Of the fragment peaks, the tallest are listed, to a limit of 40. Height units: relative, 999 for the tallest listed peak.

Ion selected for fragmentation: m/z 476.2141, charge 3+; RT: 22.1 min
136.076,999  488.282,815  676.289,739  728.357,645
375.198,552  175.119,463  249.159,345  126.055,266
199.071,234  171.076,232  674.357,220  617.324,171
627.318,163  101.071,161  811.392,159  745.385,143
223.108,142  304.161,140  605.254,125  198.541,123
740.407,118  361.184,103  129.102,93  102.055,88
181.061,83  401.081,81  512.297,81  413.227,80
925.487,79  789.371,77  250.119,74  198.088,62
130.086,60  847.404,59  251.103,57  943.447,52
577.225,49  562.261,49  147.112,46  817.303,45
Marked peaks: immonium Q at 101.071; immonium E at 102.055; y1-H2O at 129.102; y1-NH3 at 130.086; immonium Y at 136.076; y1 at 147.112; a2 at 171.076; b2-H2O at 181.061; b2 at 199.071; y3 at 375.198; y4 at 488.282; y5 at 674.357
Best match: [Gln->pyro-Glu]-QSFYDEWLNNK
Chance of being right: 99%
Close rivals: -
PTMs: cyclisation to pyroglutamate on the N-terminus | Elemental formula: C66H87N15O21 | Calculated mass: 1425.6201 Da | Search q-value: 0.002
Another precursor seems to contribute: YIAEDADR [z=2] - y1 at 175.119; y3 at 361.184; y5 at 605.254; y6 at 676.289; y7 at 789.371

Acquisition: The origin of the sample is Schistosoma mansoni. The study maps the proteins of the esophagus and gut of adult Schistosoma mansoni to find vaccine candidates targeted by protective immunity. Dissected esophageal fragments and male heads were compared by shotgun proteomics with the posterior third of the male body, used as a reference proteome for relative quantification. Sample details: material: esophageal fragment; time: adult, 45 days after mouse infection. The proteins had been digested by trypsin.